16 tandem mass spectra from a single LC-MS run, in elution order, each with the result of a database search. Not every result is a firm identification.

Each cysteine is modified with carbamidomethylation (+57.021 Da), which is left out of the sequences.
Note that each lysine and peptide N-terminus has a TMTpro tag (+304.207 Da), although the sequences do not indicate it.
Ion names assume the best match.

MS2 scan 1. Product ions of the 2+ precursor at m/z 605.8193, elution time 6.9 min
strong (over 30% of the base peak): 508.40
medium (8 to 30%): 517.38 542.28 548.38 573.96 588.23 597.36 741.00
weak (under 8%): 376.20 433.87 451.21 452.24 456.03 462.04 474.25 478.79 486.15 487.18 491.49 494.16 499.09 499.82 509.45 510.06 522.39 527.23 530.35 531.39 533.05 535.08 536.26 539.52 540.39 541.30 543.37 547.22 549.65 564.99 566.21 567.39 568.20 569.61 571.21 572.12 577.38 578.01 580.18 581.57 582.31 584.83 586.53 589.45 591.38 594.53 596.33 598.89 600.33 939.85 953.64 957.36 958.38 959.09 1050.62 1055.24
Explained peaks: none made
Top candidate: unknown

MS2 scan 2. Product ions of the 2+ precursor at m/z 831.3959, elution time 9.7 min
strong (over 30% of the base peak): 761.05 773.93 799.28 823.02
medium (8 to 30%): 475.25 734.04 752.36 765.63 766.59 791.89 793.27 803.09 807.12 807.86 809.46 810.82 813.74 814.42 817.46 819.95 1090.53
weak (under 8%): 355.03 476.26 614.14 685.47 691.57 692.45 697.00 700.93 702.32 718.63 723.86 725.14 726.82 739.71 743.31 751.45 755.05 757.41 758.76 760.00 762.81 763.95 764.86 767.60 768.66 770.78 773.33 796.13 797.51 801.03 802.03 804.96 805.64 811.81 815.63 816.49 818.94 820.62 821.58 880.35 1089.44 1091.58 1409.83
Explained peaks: none made
Top candidate: no peptide assigned

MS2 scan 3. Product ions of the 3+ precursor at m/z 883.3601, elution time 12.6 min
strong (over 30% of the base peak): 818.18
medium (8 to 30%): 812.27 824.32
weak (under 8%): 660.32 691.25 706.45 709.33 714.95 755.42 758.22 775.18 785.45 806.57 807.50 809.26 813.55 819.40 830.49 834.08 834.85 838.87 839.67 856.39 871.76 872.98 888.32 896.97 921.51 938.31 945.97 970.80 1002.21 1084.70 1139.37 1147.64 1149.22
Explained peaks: none made
Top candidate: unidentified

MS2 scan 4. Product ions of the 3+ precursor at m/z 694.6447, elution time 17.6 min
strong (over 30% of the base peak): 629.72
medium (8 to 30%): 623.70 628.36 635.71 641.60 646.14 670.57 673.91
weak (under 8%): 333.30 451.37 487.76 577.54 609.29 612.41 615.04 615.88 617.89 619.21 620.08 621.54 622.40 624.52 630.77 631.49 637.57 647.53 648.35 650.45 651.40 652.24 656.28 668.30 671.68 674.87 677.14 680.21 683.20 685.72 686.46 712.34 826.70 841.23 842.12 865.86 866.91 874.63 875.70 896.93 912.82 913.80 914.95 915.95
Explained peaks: none made
Top candidate: no peptide assigned

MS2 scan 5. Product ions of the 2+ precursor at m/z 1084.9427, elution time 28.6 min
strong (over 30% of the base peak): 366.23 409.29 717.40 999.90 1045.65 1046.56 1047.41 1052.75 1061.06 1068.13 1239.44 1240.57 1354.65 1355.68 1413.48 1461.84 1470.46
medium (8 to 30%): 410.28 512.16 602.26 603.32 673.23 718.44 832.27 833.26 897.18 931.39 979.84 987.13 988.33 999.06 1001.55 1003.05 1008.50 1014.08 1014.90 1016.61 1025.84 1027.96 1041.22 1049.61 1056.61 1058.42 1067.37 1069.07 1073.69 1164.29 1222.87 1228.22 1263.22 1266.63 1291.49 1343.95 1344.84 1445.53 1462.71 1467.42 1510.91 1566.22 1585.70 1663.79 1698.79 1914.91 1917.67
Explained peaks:
- 409.29: y3
- 410.28: y3 isotope
- 602.26: b3-H3PO4
- 717.40: b4-H3PO4
- 718.44: b4-H3PO4 isotope
- 832.27: b5-H3PO4
- 833.26: b5-H3PO4 isotope
- 931.39: b6-H3PO4
- 1001.55: a6
- 1008.50: y8-NH3
- 1046.56: b7-H3PO4
- 1239.44: y10
- 1354.65: y11
Top candidate: S[Phospho]IDDDVDENEEDAYR
Match confidence: 90%
Close rivals: none in contention

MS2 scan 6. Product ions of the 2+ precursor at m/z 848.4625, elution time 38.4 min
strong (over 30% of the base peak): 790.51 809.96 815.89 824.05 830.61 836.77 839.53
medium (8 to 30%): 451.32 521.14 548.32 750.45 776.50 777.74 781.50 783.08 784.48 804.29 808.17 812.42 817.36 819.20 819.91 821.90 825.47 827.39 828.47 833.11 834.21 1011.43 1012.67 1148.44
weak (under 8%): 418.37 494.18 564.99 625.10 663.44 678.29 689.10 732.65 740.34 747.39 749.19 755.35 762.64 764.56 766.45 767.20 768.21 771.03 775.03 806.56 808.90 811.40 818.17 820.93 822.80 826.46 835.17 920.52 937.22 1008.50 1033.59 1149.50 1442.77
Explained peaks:
- 451.32: y1
- 548.32: y2
- 663.44: y3
- 776.50: b4
- 839.53: prec-H2O++
- 920.52: y5
- 1033.59: b6
- 1148.44: b7
- 1149.50: b7 isotope
Top candidate: EGWVEQDPK
Match confidence: 45%
Close rivals: none in contention

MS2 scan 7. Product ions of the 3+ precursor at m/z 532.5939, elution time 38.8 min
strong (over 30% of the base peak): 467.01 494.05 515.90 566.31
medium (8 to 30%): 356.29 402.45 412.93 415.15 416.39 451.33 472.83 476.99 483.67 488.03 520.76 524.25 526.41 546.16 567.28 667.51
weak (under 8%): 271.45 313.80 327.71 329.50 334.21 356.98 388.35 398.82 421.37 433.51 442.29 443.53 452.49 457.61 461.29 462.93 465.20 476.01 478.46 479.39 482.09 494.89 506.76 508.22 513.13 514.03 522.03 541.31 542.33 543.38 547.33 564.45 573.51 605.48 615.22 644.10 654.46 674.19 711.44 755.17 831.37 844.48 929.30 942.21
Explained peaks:
- 334.21: y5++
- 451.33: y3
- 452.49: y3 isotope
- 515.90: b6++
- 566.31: y4
- 567.28: y4 isotope
- 667.51: y5
Top candidate: IYSTCTDFER
Match confidence: 40%
Close rivals: none in contention

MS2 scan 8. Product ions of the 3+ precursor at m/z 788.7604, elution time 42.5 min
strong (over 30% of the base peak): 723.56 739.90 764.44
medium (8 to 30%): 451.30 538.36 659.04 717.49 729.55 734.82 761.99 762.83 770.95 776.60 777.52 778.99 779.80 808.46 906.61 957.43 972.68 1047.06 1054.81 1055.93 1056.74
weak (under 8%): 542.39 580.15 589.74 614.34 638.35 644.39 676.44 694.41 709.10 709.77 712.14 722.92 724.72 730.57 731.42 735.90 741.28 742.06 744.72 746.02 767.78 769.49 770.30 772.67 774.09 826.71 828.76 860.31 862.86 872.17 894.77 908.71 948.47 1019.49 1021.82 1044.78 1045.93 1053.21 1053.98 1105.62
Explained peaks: none made
Top candidate: unknown

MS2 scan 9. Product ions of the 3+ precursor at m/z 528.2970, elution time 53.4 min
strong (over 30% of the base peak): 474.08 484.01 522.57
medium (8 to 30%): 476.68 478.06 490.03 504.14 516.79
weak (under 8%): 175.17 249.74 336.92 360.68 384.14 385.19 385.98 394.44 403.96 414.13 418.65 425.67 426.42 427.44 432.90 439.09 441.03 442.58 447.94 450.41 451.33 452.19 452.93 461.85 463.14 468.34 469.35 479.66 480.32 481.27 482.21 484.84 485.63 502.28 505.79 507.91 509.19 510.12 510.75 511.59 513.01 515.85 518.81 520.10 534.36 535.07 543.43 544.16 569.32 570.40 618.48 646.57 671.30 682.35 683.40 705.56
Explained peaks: none made
Top candidate: none found

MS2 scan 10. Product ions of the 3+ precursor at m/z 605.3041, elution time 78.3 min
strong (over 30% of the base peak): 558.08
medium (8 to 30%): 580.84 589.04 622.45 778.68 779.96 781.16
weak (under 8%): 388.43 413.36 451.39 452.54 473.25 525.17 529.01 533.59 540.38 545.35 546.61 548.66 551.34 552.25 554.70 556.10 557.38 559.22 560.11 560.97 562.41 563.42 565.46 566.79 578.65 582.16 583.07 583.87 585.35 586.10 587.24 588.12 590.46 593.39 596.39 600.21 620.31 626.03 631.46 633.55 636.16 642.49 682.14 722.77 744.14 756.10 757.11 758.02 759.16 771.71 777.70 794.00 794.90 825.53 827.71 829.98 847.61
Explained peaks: none made
Top candidate: not identified

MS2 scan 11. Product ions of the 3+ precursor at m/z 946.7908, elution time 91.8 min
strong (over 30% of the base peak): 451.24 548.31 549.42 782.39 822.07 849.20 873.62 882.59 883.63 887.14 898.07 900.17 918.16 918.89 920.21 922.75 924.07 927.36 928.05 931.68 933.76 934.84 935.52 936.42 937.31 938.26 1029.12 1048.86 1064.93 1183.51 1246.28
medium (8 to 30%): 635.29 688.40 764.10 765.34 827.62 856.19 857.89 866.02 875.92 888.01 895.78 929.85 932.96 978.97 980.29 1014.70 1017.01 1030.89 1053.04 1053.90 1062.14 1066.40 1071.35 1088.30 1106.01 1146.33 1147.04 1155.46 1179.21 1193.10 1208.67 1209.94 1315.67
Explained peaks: none made
Top candidate: unknown

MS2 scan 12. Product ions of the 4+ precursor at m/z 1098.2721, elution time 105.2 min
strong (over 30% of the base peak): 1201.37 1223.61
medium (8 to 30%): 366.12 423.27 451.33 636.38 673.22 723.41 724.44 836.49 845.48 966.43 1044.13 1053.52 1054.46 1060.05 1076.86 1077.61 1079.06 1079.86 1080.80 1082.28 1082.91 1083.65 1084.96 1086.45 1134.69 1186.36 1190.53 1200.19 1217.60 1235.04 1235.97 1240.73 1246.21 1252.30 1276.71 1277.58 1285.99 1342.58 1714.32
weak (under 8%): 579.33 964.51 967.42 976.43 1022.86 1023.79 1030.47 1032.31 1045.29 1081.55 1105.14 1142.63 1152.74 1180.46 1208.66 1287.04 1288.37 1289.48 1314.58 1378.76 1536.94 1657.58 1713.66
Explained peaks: none made
Top candidate: no peptide assigned

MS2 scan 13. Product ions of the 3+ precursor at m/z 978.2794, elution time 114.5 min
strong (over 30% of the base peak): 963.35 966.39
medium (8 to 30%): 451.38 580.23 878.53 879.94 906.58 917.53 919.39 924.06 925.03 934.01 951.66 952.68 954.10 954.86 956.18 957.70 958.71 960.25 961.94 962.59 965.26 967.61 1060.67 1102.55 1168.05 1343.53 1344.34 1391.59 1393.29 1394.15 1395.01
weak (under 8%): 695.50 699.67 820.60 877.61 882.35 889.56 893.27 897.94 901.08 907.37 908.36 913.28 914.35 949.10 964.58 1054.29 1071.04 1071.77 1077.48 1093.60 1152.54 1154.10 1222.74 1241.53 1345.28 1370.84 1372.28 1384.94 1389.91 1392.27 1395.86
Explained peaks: none made
Top candidate: no peptide assigned

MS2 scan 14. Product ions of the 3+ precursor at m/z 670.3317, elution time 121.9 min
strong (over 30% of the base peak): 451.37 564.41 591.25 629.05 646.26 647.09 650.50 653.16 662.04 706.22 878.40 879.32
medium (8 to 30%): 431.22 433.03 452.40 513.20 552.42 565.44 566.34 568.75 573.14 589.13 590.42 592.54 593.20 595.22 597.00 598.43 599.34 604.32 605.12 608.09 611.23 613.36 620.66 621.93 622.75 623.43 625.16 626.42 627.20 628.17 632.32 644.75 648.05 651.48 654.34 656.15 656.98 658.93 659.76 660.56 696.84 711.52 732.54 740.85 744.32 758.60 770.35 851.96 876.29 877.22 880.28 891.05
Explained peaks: none made
Top candidate: no confident match

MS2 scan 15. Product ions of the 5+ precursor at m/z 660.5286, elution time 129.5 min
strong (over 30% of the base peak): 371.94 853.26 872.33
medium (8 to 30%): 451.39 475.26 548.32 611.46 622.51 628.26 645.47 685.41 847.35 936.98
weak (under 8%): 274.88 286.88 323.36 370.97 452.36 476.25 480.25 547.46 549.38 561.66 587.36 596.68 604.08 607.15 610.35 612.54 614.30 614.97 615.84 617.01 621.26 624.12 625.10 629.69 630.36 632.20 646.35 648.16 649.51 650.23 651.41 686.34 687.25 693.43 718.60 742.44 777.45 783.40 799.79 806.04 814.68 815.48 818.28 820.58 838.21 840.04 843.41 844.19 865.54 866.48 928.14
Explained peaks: none made
Top candidate: no reliable match

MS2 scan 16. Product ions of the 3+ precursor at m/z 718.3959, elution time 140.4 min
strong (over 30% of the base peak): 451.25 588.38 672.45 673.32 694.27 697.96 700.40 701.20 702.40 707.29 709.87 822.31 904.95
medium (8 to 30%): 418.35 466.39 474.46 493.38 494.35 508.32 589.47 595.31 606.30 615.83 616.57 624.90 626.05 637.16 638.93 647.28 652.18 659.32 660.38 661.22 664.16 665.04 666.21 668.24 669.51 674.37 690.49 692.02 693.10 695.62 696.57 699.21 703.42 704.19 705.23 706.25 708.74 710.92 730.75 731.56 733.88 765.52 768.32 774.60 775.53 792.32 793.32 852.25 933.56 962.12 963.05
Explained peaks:
- 493.38: y4
- 588.38: y5-H2O
- 606.30: y5
- 624.90: b9++
- 672.45: b10-H2O++
- 774.60: b12++
- 792.32: y7
- 904.95: b14++
Top candidate: ATDLLLDDSLVSLFGNR
Match confidence: 65%
Close rivals: none in contention

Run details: This one is from Mus musculus. Sample details: strain: Collaborative Cross strains (mixed in multiplex); material: kidney; treatment: fasted 6 hours; extract: Fe-NTA phosphopeptide enrichment; multiplexed samples: male and female mice of 58 Collaborative Cross strains plus pooled reference. The proteins were cleaved with trypsin. Fragmentation method: CID. Fragment tolerance: 0.5 m/z.